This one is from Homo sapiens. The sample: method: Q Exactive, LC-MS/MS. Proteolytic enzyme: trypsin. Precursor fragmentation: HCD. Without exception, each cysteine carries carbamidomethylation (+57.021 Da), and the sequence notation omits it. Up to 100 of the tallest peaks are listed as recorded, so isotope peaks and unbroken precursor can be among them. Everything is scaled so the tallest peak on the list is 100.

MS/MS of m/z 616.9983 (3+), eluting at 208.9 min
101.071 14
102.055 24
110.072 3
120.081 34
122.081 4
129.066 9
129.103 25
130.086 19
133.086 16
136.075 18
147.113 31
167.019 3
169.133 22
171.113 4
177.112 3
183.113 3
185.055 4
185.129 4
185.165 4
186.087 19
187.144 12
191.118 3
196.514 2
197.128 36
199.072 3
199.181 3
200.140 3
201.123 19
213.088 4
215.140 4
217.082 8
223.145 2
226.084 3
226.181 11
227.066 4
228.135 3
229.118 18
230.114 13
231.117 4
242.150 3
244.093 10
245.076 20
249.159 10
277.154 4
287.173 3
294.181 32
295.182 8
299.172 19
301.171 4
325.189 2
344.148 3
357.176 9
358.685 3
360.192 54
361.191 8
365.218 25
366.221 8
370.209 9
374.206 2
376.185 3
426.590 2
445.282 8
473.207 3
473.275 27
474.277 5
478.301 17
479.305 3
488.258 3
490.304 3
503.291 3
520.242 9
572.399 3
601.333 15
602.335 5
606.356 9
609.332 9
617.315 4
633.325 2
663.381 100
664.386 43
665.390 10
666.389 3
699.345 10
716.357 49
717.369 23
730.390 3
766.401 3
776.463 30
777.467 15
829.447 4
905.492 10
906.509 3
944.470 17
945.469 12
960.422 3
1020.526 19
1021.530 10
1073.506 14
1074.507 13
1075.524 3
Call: PVYIQDLDEIGQLAFK (confident, 99%)
Modifications: none; Chemical formula: C86H133N19O26; Calculated mass: 1847.9669 Da; Error: +3.3 ppm; Intensity explained: 80%; Taxon: Homo sapiens; Residues the ladder does not order: P1-V2
Assigned peaks:
147.113  y1
294.181  y2
365.218  y3
183.113  y3^2
478.301  y4
606.356  y5
663.381  y6
776.463  y7
1020.526  y9
197.128  b2
360.192  b3
473.275  b4
601.333  b5
716.357  b6
829.447  b7
944.470  b8
1073.506  b9
129.103  y1-H2O
130.086  y1-NH3
277.154  y2-NH3
169.133  a2
445.282  a4
171.113  int(IG)
185.129  int(LA)
186.087  int(GQ)
201.123  int(DL-CO)
217.082  int(DE-CO)
227.066  int(DE-H2O)
229.118  int(DL)
242.150  int(IQ)
244.093  int(QD)
245.076  int(DE)
299.172  int(IGQ)
357.176  int(IQD)
370.209  int(GQLA)
520.242  int(YIQD)
101.071  imm Q
102.055  imm E
120.081  imm F
136.075  imm Y
295.182  y2 iso1
361.191  b3 iso1
366.221  y3 iso1
474.277  b4 iso1
479.305  y4 iso1
602.335  b5 iso1
664.386  y6 iso1
665.390  y6 iso2
666.389  y6 iso3
777.467  y7 iso1
945.469  b8 iso1
1021.530  y9 iso1
1074.507  b9 iso1